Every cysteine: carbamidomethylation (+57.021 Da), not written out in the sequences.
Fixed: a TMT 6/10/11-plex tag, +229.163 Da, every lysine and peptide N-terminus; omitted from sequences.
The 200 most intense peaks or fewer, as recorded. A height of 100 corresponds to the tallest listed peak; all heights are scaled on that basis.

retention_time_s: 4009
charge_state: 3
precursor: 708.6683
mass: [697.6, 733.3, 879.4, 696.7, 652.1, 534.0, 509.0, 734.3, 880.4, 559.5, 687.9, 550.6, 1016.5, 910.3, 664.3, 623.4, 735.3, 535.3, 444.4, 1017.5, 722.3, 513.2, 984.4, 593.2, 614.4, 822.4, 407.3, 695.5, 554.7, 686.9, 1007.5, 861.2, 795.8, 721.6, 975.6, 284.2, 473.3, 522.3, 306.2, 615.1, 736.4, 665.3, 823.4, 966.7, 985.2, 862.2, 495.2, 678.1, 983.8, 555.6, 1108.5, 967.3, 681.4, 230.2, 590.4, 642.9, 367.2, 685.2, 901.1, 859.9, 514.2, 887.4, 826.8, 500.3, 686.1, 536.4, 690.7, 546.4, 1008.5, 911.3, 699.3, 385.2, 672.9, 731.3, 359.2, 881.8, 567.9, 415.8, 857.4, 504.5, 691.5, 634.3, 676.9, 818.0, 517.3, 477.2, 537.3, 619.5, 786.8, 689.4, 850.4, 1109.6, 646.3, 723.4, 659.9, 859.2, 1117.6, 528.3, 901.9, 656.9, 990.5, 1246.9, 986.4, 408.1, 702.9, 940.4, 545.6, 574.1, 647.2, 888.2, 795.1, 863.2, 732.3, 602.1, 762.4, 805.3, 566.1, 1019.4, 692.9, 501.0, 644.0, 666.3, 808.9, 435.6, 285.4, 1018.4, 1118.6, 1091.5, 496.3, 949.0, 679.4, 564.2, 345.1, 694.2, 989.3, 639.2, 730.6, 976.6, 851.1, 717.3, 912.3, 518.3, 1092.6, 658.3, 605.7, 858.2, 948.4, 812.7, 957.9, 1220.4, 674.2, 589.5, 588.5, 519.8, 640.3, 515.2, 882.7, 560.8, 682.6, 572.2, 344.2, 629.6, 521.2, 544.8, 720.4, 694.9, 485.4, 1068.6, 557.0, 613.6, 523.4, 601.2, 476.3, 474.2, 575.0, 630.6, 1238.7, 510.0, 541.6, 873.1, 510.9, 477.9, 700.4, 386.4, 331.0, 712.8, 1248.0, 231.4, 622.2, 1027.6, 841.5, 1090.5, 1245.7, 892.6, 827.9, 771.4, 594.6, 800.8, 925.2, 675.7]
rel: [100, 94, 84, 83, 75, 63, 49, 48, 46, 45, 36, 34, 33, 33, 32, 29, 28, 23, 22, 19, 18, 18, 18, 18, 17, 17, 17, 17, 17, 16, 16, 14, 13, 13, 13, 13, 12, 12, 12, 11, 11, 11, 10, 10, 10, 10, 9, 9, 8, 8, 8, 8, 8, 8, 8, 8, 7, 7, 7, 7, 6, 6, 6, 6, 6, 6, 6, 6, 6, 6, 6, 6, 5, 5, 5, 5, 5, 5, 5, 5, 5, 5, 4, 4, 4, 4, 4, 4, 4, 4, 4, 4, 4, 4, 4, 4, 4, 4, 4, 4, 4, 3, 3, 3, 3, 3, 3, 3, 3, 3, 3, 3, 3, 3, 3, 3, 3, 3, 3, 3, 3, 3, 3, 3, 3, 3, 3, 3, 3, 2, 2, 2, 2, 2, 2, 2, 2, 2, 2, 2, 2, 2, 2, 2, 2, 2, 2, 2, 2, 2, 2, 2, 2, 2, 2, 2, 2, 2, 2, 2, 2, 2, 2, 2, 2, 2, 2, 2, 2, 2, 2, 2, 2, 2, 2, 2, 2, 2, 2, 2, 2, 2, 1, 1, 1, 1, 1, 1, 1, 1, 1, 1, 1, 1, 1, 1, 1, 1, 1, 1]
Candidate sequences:
1. EYPNPGETQGSAEQTMR	99%
PTMs: only the fixed ones
Molecular formula: C85[13C]4H139N24[15N]O33S
Monoisotopic mass: 2122.9792 Da
Mass error: +1.8 ppm
Matched intensity: 53%
Bonds covered: 14 of 16
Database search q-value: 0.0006
Protein match: ABC transporter F family member 1 (PAPYR_3329, A0ABQ8UQK7)
Residues: 1607-1623
Neutral mass: 2122.983 Da
Order not fixed by the main ion series: P3-N4, P5-G6
Identified fragments: 306.2 y2 | 407.3 y3 | 535.3 y4 | 664.3 y5 | 735.3 y6 | 822.4 y7 | 879.4 y8 | 1007.5 y9 | 1108.5 y10 | 554.7 y10 2+ | 696.7 y13 2+ | 359.2 b1 | 522.3 b2 | 733.3 b4 | 887.4 b6 | 1016.5 b7 | 509.0 b7 2+ | 1117.6 b8 | 559.5 b8 2+ | 623.4 b9 2+ | 652.1 b10 2+ | 695.5 b11 2+ | 795.8 b13 2+ | 910.3 b15 2+ | 975.6 b16 2+ | 646.3 y5-H2O | 717.3 y6-H2O | 495.2 y9-H2O 2+ | 614.4 b9-H2O 2+ | 966.7 b16-H2O 2+ | 408.1 y3 isotope | 523.4 b2 isotope | 536.4 y4 isotope | 665.3 y5 isotope | 734.3 b4 isotope | 736.4 y6 isotope | 823.4 y7 isotope | 880.4 y8 isotope | 888.2 b6 isotope | 1008.5 y9 isotope | 1017.5 b7 isotope | 1109.6 y10 isotope | 1118.6 b8 isotope

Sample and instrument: The analysed material came from Paratrimastix pyriformis. The study maps the subcellular proteome of the free-living anaerobic flagellate Paratrimastix pyriformis, which has reduced mitochondria, using LOPIT. Differential centrifugation fractions were TMT-labelled, pooled into one multiplex and split into high-pH reversed-phase fractions, to assign proteins to organelles including those of one-carbon folate metabolism. Conditions of this sample: material: cells; tmt channels: differential centrifugation subcellular fractions (LOPIT). Proteins were subjected to digestion with trypsin. The mass spectrometer used was Orbitrap Fusion, with CID as the fragmentation method. MS2 resolution: low (0.5 m/z tolerance).